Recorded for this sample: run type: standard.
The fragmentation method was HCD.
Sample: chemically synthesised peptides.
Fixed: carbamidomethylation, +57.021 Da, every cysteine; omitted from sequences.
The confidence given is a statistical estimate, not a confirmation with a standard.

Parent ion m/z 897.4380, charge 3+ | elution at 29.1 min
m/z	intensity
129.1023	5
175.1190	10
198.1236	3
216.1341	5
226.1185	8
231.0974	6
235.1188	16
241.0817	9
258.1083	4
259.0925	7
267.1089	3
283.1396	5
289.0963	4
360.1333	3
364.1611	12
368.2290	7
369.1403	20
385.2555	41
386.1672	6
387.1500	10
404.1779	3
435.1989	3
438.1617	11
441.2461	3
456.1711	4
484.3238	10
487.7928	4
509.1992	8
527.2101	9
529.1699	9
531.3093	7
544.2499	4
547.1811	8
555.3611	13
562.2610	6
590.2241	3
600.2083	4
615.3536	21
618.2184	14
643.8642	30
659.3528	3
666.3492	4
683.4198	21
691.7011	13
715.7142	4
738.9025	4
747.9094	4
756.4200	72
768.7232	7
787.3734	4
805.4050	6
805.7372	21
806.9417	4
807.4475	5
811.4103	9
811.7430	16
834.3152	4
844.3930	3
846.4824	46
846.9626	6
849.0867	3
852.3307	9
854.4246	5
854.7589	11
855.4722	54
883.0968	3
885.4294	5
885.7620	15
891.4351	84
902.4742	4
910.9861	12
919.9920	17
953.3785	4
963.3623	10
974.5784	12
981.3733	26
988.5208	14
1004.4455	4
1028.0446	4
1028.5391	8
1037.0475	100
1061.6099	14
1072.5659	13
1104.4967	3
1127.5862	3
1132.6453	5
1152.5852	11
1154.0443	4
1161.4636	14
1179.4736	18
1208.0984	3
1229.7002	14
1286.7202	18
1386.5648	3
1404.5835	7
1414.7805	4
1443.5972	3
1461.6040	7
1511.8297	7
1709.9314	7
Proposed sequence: EEQCAPHEPTPQGPASKYQAVPLR [confident, 99%]
Modifications: only the fixed ones | Elemental formula: C116H180N34O38S | Monoisotopic mass: 2689.2918 Da | Error: +0.1 ppm | Matched intensity: 87% | Bond coverage: 22 of 23 | Order not shown by the fragments: P22-L23
Peak assignments:
175.1190 y1+
198.1236 int(PQ-CO)
216.1341 int(SK)
226.1185 int(PQ)
231.0974 a2+
235.1188 int(PH)
241.0817 b2-H2O+
258.1083 int(EQ)
259.0925 b2+
267.1089 int(HE)
283.1396 int(PQG)
289.0963 int(QC)
360.1333 int(QCA)
364.1611 int(PHE)
368.2290 y3-NH3+
369.1403 b3-H2O+
385.2555 y3+
387.1500 b3+
435.1989 int(APHE)
484.3238 y4+
487.7928 y8++
529.1699 b4-H2O+
531.3093 y9++
547.1811 b4+
555.3611 y5+
562.2610 int(PHEPT)
590.2241 a5+
600.2083 b5-H2O+
615.3536 y11++
618.2184 b5+
643.8642 y12++
683.4198 y6+
747.9094 y14-NH3++
756.4200 y14++
768.7232 y21+++
806.9417 y15++
807.4475 y15++ isotope
811.4103 y22+++
811.7430 y22+++ isotope
834.3152 b7-H2O+
846.4824 y7+
846.9626 y16-NH3++
852.3307 b7+
854.4246 y23+++
854.7589 y23+++ isotope
855.4722 y16++
891.4351 p-H2O+++
910.9861 y17-H2O++
919.9920 y17++
953.3785 a8+
963.3623 b8-H2O+
974.5784 y8+
981.3733 b8+
988.5208 y18++
1004.4455 b18++
1028.0446 y19-H2O++
1028.5391 y19-NH3++
1037.0475 y19++
1061.6099 y9+
1072.5659 y20++
1132.6453 y10+
1152.5852 y21++
1161.4636 b10-H2O+
1179.4736 b10+
1208.0984 y22-NH3++
1229.7002 y11+
1286.7202 y12+
1386.5648 b12-H2O+
1404.5835 b12+
1414.7805 y13+
1443.5972 b13-H2O+
1461.6040 b13+
1511.8297 y14+
1709.9314 y16+